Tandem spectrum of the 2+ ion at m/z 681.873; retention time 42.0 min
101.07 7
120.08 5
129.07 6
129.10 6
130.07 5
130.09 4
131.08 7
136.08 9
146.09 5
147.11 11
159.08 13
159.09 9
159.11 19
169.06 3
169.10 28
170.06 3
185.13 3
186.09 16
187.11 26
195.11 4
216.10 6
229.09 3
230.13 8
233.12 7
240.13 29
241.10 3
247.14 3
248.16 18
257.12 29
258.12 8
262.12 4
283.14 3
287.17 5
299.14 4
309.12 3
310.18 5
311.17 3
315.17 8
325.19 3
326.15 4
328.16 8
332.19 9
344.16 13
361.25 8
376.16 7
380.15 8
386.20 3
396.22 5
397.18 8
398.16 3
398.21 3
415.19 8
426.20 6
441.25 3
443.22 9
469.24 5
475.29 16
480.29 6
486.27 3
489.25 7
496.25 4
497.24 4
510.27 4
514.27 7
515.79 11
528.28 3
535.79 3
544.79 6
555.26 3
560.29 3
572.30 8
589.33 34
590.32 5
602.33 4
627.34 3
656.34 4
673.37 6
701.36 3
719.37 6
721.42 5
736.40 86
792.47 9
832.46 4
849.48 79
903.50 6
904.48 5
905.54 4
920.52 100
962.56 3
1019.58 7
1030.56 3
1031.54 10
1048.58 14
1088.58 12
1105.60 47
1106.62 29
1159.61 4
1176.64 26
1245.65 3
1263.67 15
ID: VSAGQALFNNLTK
Confidence in the match: almost certain, 99%
PTMs: none
Molecular formula: C60H99N17O19
Monoisotopic mass: 1361.7303 Da
Share of listed intensity explained: 77%
Observed mass: 1361.731 Da
Assigned peaks:
- 920.52: y8+
- 736.40: y6+
- 849.48: y7+
- 1105.60: y10+
- 589.33: y5+
- 240.13: b3-H2O+
- 257.12: internal AGQ
- 169.10: b2-H2O+
- 187.11: b2+
- 1176.64: y11+
- 159.11: a2+
- 248.16: y2+
- 475.29: y4+
- 186.09: internal GQ
- 1263.67: y12+
- 1048.58: y9+
- 344.16: internal SAGQ
- 159.08: internal SA
- 1088.58: y10-NH3+
- 515.79: y9-H2O++
- 147.11: y1+
- 1031.54: y9-NH3+
- 332.19: internal ALF
- 443.22: b5+
- 315.17: b4+
- 328.16: internal AGQA
- 572.30: y5-NH3+
- 361.25: y3+
- 514.27: b6+
- 131.08: internal SA-CO
- 101.07: imm(Q)
- 489.25: internal LFNN
- 376.16: internal FNN
- 426.20: b5-NH3+
- 129.07: internal AG
- 544.79: y10-NH3++
- 719.37: y6-NH3+
- 129.10: y1-H2O+
- 216.10: internal SAG
- 903.50: y8-NH3+
- 120.08: imm(F)
- 287.17: a4+
- 832.46: y7-NH3+
- 1159.61: y11-NH3+
- 130.09: y1-NH3+
- 262.12: internal FN
- 496.25: b6-H2O+
- 497.24: b6-NH3+
- 229.09: internal NN
- 627.34: b7+
- 185.13: internal AL
- 486.27: a6+
- 1245.65: y12-H2O+

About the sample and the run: Experimental condition: run type: standard. Tandem mass spectra were obtained by HCD. These are synthetic peptides, not a digest.